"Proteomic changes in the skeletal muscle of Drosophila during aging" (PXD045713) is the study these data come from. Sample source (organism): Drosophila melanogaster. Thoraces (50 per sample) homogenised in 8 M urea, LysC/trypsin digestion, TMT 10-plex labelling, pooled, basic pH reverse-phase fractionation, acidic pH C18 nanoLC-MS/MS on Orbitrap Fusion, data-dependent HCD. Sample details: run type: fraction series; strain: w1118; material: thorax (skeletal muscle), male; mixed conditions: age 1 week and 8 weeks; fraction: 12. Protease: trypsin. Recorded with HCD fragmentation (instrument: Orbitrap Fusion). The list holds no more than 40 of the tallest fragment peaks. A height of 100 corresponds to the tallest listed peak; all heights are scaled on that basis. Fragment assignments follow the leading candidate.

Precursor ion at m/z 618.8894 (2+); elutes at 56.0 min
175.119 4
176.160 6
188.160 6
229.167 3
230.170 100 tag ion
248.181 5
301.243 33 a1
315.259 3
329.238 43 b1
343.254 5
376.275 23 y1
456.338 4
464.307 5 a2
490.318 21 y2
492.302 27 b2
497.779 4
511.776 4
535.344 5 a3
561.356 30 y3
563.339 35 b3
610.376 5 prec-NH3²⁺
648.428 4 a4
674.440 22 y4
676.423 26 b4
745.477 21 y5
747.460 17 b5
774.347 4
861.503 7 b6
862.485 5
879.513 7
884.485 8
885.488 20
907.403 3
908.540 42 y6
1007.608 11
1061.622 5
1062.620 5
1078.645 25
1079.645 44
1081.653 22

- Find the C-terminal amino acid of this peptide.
  K (lysine).

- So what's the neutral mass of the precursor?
  1235.764 Da. Working: subtract the proton mass 1.00728 from the m/z, then multiply by 2.

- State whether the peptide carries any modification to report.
  Yes, report a TMT 6/10/11-plex tag on the N-terminus and a TMT 6/10/11-plex tag on K7.

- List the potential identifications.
  [TMT6plex]-VYALANK[TMT6plex]
Reliability: firm

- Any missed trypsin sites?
  No site was missed.